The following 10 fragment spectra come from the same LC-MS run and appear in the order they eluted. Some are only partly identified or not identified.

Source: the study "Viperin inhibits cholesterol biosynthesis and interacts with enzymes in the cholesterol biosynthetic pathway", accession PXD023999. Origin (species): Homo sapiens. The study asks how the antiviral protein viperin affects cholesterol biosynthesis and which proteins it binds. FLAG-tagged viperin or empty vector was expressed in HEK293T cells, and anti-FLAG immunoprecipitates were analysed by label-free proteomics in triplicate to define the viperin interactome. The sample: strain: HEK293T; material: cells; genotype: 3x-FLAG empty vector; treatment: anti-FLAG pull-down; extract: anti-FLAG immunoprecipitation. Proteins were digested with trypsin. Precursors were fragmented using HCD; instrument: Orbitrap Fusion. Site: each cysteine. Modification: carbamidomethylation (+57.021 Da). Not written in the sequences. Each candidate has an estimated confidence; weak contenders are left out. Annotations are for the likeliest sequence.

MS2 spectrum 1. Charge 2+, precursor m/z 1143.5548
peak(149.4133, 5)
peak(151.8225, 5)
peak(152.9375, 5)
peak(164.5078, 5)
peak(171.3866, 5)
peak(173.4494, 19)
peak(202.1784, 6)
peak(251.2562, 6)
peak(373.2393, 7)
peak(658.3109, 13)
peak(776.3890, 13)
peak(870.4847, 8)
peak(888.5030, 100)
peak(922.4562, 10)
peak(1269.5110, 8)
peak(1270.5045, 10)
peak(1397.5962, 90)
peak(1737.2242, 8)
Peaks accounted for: 888.5030 -> y7; 1397.5962 -> b12
What it could be:
* SCFSREPMMATVCVQQLLK isolated at M+1 (speculative)
Neutral mass: 2285.095 Da (M+1 peak)

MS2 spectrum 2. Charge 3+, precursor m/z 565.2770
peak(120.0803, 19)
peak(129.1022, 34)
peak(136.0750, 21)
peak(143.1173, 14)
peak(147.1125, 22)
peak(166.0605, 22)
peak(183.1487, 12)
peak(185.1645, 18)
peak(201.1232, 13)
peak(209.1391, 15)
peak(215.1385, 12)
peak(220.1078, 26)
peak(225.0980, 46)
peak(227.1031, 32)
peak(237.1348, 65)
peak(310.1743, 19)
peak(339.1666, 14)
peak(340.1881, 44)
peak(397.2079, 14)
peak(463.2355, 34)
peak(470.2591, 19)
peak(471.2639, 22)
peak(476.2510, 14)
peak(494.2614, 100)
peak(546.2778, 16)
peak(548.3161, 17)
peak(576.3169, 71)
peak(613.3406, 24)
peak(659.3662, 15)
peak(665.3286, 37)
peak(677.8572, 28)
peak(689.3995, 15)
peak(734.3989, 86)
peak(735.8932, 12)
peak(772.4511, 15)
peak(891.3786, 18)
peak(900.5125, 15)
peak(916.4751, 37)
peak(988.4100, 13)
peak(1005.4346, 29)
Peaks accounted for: 494.2614 -> y4; 576.3169 -> b5; 237.1348 -> b2; 340.1881 -> int PEI; 665.3286 -> y6; 129.1022 -> y1-H2O; 463.2355 -> b4; 227.1031 -> int PE; 1005.4346 -> y9; 147.1125 -> y1; 136.0750 -> imm(Y); 310.1743 -> y2; 470.2591 -> int EIIN; 891.3786 -> y8; 548.3161 -> a5; 689.3995 -> b6; 209.1391 -> a2; 397.2079 -> y3; 476.2510 -> y4-H2O; 988.4100 -> y9-NH3
What it could be:
* VHPEIINEN[Ammonia-loss]GNPSYK (tentative)
* VHPEIIN[Ammonia-loss]ENGNPSYK (speculative)
Same sequence; the site is what is uncertain.
Neutral mass: 1692.809 Da

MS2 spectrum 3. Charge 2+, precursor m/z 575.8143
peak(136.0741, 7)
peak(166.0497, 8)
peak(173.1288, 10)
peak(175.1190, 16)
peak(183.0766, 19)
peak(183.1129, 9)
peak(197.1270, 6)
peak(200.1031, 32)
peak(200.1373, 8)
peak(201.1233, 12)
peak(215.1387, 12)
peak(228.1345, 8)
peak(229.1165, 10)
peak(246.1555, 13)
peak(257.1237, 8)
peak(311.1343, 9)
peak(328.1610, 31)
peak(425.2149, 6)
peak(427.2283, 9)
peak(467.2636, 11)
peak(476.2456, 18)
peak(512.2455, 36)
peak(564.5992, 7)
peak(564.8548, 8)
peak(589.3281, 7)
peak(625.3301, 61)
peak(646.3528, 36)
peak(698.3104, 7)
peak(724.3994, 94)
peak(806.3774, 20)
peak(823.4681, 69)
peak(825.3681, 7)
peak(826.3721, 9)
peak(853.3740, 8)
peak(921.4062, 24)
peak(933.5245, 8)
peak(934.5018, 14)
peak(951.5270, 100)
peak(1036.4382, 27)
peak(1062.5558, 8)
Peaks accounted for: 951.5270 -> y8; 724.3994 -> y6; 823.4681 -> y7; 625.3301 -> y5; 512.2455 -> y4; 200.1031 -> b2; 328.1610 -> b3; 183.0766 -> b2-NH3; 175.1190 -> y1; 934.5018 -> y8-NH3; 201.1233 -> int LS; 467.2636 -> y8-H2O++; 173.1288 -> int LS-CO; 311.1343 -> b3-NH3; 183.1129 -> int LS-H2O; 427.2283 -> b4; 228.1345 -> int QV; 200.1373 -> int QV-CO; 1062.5558 -> y9-NH3; 257.1237 -> int QQ; 136.0741 -> imm(Y); 425.2149 -> y3
What it could be:
* AQQVVLSSYR (firm)
Formula: C50H83N15O16
Source protein: Methylosome protein WDR77 (WDR77, Q9BQA1)
Neutral mass: 1149.614 Da

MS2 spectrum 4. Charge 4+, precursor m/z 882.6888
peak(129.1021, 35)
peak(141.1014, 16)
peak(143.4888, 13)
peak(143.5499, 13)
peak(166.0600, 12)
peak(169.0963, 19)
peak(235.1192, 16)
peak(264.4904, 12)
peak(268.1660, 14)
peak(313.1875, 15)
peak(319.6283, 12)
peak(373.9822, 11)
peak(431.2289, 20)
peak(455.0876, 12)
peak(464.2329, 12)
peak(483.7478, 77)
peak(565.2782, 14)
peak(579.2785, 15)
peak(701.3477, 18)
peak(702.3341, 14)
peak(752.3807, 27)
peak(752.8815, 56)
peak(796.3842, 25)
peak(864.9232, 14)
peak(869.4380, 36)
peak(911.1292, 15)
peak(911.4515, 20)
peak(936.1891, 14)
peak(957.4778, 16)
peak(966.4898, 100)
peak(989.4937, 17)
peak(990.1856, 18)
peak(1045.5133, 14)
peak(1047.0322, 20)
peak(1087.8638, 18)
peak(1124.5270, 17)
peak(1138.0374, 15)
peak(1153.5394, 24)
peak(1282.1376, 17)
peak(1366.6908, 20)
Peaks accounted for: 966.4898 -> y10; 483.7478 -> y10++; 869.4380 -> y9; 129.1021 -> y1-H2O; 796.3842 -> b7; 431.2289 -> b4; 169.0963 -> b2; 701.3477 -> y7; 989.4937 -> y20-NH3++; 141.1014 -> a2; 235.1192 -> int PH; 313.1875 -> y3-H2O; 911.1292 -> y27+++; 579.2785 -> int PPAPSE; 268.1660 -> b3
What it could be:
* APVYMPHPETPSKPSPCLVGEASKPPAPSEGSPK isolated at M+1 (tentative)
Neutral mass: 3526.726 Da (M+1 peak)

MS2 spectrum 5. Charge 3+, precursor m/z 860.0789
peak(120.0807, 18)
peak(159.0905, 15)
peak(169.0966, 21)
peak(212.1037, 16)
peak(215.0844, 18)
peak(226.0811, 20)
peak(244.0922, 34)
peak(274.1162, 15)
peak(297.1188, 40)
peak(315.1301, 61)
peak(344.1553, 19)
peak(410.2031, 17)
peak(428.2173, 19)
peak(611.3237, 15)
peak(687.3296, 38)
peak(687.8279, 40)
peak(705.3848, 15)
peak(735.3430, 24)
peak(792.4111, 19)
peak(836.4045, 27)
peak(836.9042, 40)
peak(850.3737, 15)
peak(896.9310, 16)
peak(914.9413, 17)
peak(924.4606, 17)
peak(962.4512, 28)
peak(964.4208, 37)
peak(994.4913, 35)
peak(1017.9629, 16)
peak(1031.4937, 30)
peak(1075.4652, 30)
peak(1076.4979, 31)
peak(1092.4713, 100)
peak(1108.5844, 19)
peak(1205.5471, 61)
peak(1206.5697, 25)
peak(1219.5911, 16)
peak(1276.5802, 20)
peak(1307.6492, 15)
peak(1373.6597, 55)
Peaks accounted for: 315.1301 -> b3; 297.1188 -> b3-H2O; 994.4913 -> y9; 244.0922 -> b2; 962.4512 -> y18++; 226.0811 -> b2-H2O; 428.2173 -> b4; 792.4111 -> y7; 410.2031 -> b4-H2O; 896.9310 -> y17++; 1017.9629 -> y19-NH3++; 1219.5911 -> y11-NH3; 1307.6492 -> y12; 705.3848 -> y6
What it could be:
* ENALVQMADGNQAQ[Deamidated]LAMSHLNGHK (tentative)
* ENALVQMADGN[Deamidated]QAQLAMSHLNGHK (speculative)
Same sequence; the site is what is uncertain.
Neutral mass: 2577.215 Da

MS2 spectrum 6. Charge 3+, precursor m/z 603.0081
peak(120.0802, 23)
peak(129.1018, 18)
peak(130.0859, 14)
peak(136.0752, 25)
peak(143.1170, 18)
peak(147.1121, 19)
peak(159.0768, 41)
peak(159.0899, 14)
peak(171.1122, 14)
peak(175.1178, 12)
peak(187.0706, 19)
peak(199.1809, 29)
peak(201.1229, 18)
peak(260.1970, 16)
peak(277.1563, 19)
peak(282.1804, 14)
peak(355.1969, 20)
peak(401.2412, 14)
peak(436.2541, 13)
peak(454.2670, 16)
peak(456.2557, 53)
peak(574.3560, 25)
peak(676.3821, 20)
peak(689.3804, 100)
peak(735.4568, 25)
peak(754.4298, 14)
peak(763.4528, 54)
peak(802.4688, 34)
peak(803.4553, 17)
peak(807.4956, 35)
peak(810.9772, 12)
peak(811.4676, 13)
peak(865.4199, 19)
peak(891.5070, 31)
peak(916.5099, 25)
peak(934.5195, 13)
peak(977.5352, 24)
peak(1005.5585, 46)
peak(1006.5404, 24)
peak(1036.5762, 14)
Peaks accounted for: 689.3804 -> y6; 763.4528 -> b7; 456.2557 -> b4; 1005.5585 -> b9; 159.0768 -> a2; 802.4688 -> y7; 891.5070 -> b8; 574.3560 -> y5; 916.5099 -> y8; 676.3821 -> y12++; 277.1563 -> b5++; 187.0706 -> b2; 147.1121 -> y1; 129.1018 -> y1-H2O; 260.1970 -> y2; 754.4298 -> y13++; 130.0859 -> y1-NH3; 436.2541 -> int PPLQ; 810.9772 -> y14++
What it could be:
* DALRPPLQNIN[Deamidated]SVQLK (firm)
Formula: C79H135N23O25
Source protein: Cytoskeleton-associated protein 5 (CKAP5, Q14008)
Neutral mass: 1806.002 Da

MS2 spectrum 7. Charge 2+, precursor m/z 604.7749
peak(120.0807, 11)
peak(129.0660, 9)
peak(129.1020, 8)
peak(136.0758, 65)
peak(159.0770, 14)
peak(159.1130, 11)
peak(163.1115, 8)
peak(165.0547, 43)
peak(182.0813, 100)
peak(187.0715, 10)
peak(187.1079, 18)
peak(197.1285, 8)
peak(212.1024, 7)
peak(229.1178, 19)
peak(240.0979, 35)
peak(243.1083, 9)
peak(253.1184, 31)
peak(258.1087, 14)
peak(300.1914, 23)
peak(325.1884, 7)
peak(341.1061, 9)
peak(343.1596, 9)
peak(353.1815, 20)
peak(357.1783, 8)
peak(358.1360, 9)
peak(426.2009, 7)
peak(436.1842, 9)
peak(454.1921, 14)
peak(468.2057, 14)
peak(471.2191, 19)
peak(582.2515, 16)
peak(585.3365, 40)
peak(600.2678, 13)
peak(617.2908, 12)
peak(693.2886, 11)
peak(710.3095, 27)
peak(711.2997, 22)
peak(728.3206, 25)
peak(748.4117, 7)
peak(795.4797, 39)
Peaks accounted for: 182.0813 -> y1; 136.0758 -> imm(Y); 240.0979 -> b2-H2O; 253.1184 -> y2; 710.3095 -> b6-H2O; 728.3206 -> b6; 711.2997 -> b6-NH3; 353.1815 -> b3-H2O; 471.2191 -> int QLDN; 229.1178 -> int LD; 582.2515 -> b5-H2O; 468.2057 -> b4-H2O; 258.1087 -> b2; 159.0770 -> int DA-CO; 600.2678 -> b5; 187.0715 -> int DA; 243.1083 -> int NQ; 358.1360 -> int DNQ; 343.1596 -> int LDN; 357.1783 -> int QLD
What it could be:
* EQLDNQLDAY (firm)
Formula: C51H77N13O21
Source protein: Chromatin target of PRMT1 protein (CHTOP, Q9Y3Y2)
Neutral mass: 1207.535 Da

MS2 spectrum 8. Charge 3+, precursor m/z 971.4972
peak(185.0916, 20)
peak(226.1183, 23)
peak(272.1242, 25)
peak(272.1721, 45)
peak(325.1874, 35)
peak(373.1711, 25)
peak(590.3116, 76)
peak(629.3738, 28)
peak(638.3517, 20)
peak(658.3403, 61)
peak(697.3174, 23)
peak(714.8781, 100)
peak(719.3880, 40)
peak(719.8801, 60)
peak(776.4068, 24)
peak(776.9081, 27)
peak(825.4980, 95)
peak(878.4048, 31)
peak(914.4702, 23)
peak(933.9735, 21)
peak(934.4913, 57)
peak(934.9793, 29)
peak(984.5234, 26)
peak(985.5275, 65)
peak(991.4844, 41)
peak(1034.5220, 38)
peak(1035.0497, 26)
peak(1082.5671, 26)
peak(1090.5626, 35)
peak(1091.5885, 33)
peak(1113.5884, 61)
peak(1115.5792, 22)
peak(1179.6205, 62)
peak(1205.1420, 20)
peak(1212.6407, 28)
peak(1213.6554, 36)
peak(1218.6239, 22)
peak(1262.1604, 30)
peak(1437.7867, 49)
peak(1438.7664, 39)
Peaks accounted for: 825.4980 -> y7; 985.5275 -> y8; 1113.5884 -> y9; 1437.7867 -> y13; 272.1721 -> y2; 719.3880 -> y13++; 325.1874 -> int PGAV; 1090.5626 -> y20++; 1212.6407 -> y10; 629.3738 -> y5; 776.9081 -> y14++ M+1; 373.1711 -> b4-H2O; 272.1242 -> b3-H2O; 776.4068 -> y14++; 226.1183 -> int PGA; 1115.5792 -> b12-H2O; 933.9735 -> y17++
What it could be:
* TSTTN[Deamidated]GGILTVSIDNPGAVQCPVTQKPR (fair)
* TSTTNGGILTVSIDN[Deamidated]PGAVQCPVTQKPR (speculative)
Same sequence; the site is what is uncertain.
Neutral mass: 2911.470 Da

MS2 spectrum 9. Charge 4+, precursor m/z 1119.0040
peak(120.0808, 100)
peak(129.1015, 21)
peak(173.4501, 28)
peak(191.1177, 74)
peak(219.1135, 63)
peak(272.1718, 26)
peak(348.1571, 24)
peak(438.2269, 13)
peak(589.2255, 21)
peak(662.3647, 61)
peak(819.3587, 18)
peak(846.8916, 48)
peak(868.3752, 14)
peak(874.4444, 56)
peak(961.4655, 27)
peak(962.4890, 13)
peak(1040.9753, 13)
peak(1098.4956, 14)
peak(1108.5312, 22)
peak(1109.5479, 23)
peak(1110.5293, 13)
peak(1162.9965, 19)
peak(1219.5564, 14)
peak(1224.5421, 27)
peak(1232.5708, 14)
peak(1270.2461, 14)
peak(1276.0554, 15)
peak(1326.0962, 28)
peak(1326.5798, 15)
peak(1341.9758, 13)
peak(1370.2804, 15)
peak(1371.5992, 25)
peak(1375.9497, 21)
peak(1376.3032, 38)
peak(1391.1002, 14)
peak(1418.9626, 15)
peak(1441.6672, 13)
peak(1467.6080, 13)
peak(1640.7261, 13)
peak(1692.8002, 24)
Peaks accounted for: 120.0808 -> imm(F); 191.1177 -> a2; 219.1135 -> b2; 662.3647 -> y6; 874.4444 -> y8; 846.8916 -> y15++; 1326.0962 -> b23++; 961.4655 -> y9; 272.1718 -> y2; 348.1571 -> b3; 1692.8002 -> y15; 1108.5312 -> y10; 1276.0554 -> y22++; 1391.1002 -> y24++
What it could be:
* FAESTEISELSHNFVMVNLEDEEEPKDEDFSPDGGYIPR isolated at M+1 (tentative)
* FAESTEISELSHN[Deamidated]FVMVNLEDEEEPKDEDFSPDGGYIPR (speculative)
* FAESTEISELSHNFVMVN[Deamidated]LEDEEEPKDEDFSPDGGYIPR (speculative)
Neutral mass: 4471.987 Da (M+1 peak)

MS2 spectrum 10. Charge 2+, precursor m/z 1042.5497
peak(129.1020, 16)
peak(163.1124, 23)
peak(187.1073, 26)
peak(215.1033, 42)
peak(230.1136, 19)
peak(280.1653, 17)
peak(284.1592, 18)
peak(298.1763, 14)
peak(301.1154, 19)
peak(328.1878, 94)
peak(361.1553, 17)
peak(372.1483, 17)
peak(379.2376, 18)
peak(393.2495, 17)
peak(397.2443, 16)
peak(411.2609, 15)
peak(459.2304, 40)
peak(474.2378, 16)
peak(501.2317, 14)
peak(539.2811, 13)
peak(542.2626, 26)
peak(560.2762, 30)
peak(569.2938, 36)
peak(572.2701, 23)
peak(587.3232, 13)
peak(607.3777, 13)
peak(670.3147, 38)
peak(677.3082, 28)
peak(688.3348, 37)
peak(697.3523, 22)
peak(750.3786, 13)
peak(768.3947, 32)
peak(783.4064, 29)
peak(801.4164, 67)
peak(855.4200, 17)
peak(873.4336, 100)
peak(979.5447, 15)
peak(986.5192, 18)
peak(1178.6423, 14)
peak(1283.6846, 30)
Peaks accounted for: 801.4164 -> b7; 670.3147 -> b6-H2O; 688.3348 -> b6; 569.2938 -> y5; 1283.6846 -> b12; 783.4064 -> b7-H2O; 280.1653 -> int LPS-H2O; 129.1020 -> y1-H2O; 298.1763 -> int LPS
What it could be:
* QLGELM[Oxidation]LPSQGLKTSAYTK isolated at M+3 (speculative)
* QLGELM[Oxidation]LPSQ[Deamidated]GLKTSAYTK isolated at M+2 (speculative)
The extra dalton could be deamidation or an isotope peak.
Neutral mass: 2083.085 Da (M+3 peak)